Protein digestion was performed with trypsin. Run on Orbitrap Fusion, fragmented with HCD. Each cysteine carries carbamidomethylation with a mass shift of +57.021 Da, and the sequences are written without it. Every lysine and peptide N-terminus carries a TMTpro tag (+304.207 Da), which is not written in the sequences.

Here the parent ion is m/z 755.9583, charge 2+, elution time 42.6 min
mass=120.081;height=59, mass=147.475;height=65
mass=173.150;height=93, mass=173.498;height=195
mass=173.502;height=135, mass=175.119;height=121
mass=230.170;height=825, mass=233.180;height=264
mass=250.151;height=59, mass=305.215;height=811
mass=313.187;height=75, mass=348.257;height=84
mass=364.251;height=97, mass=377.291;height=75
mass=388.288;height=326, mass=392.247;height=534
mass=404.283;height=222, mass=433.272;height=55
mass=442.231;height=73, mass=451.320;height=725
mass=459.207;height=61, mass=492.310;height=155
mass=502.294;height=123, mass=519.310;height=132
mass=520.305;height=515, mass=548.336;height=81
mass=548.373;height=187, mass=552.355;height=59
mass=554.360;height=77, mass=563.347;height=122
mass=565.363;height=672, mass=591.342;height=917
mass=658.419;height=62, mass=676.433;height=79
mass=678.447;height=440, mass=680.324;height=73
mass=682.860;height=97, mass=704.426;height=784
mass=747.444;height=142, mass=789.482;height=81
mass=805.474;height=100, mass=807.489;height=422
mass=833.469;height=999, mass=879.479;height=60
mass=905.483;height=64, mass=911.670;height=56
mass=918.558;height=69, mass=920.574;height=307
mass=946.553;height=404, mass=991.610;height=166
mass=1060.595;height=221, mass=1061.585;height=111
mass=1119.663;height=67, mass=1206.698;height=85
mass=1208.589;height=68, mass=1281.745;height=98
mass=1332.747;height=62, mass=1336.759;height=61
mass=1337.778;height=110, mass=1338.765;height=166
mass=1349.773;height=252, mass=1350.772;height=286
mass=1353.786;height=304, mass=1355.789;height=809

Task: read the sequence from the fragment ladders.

The precursor, m/z 755.9583 with charge state 2+, has neutral mass 1509.902 Da.

y series, read from the C-terminus, starting from water plus a proton (19.018):
y1 451.320: +432.302 = K(+304.21)
y2 565.363: +114.043 = N
y3 678.447: +113.084 = L/I
y4 807.489: +129.042 = E
y5 920.574: +113.085 = L/I
y6 991.610: +71.036 = A
y7 1119.663: +128.053 = Q
From the last y ion to the whole peptide (MH+): 391.25 = S with the terminal +304.21

For the b series, read from the N-terminus and start from a proton (1.007):
b1 392.247: +391.240 = S with the terminal +304.21
b2 520.305: +128.058 = Q
b3 591.342: +71.037 = A
b4 704.426: +113.084 = L/I
b5 833.469: +129.043 = E
b6 946.553: +113.084 = L/I
b7 1060.595: +114.042 = N
From the last b ion up to MH+ less water: 432.30 = K(+304.21)

The assignment is SQALELNK, and calculation gives its mass as 1509.901 Da. These steps cannot tell L from I.

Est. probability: 0.99
Marked peaks: 833.469 (b5), 591.342 (b3), 305.215 (tag ion), 704.426 (b4), 451.320 (y1), 565.363 (y2), 392.247 (b1), 520.305 (b2), 678.447 (y3), 807.489 (y4), 946.553 (b6), 920.574 (y5), 1060.595 (b7), 991.610 (y6), 492.310 (a2), 747.444 (precursor-NH3++), 502.294 (b2-H2O), 563.347 (a3), 805.474 (a5), 364.251 (a1), 789.482 (y4-H2O), 548.336 (y2-NH3), 676.433 (a4), 313.187 (internal QAL), 442.231 (internal QALE), 918.558 (a6), 1119.663 (y7)